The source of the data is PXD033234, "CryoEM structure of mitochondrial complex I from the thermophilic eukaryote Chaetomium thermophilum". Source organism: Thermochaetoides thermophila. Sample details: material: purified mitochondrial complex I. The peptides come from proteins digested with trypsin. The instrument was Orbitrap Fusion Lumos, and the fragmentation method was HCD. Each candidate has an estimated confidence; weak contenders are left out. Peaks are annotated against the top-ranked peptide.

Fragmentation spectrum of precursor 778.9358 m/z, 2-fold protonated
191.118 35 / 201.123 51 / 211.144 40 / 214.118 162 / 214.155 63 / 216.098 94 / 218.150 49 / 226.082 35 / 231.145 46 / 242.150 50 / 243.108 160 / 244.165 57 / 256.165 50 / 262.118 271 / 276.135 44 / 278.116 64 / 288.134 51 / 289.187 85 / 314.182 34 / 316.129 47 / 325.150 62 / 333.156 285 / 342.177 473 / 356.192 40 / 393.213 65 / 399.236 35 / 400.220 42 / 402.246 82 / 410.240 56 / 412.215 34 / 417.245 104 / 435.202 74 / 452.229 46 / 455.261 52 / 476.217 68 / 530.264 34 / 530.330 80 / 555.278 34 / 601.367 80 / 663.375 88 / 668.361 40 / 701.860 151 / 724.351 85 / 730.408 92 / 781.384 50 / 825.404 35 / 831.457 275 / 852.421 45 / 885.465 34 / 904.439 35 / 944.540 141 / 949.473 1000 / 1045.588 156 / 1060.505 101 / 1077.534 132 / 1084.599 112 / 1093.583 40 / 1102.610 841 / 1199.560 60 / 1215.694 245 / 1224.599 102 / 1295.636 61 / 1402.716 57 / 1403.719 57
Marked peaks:
218.150: y2+ +AK
289.187: y3+ +A
417.245: y4+ +Q
530.330: y5+ +I
601.367: y6+ +A
730.408: y7+ +E
831.457: y8+ +T
944.540: y9+ +L
1045.588: y10+ +T
1102.610: y11+ +G
1215.694: y12+ +I
214.118: b2+ +VN
342.177: b3+ +Q
455.261: b4+ +I
201.123: y2-NH3+
399.236: y4-H2O+
400.220: y4-NH3+
1084.599: y11-H2O+
663.375: y13-H2O++
325.150: b3-NH3+
314.182: a3+
214.155: int QI-CO
242.150: int QI
243.108: int NQ
356.192: int NQI
Possible sequences: {"VNQIGTLTEAIQAAK": "very strong, 99%"}
Modifications: none
Chemical formula: C67H117N19O23
Share of listed intensity explained: 49%
Source protein: Enolase (CTHT_0067300, G0SGR6)
Probably mixed in: FNAFQPATYDLNR [z=2] - b2+ 262.118, b3+ 333.156, y3+ 402.246, y6+ 781.384, y7+ 852.421, y8+ 949.473, y9+ 1077.534, y10+ 1224.599, y11+ 1295.636